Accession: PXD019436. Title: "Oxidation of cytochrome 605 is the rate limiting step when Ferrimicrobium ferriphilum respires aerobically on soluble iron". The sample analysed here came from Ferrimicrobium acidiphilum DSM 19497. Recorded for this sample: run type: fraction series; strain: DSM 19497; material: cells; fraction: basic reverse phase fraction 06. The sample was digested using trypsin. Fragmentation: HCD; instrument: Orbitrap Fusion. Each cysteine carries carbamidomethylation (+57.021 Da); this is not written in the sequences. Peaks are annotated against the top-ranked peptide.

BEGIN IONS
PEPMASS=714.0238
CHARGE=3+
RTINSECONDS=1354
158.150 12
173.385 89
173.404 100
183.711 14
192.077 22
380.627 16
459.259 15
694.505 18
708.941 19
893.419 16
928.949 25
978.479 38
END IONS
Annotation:
y16++ 893.419
y17++ 928.949
y18++ 978.479
Proposed sequence: AIVAAGAREDM[+15.9949]ENNVASLHR
Match confidence: 60%
Neutral mass: 2139.050 Da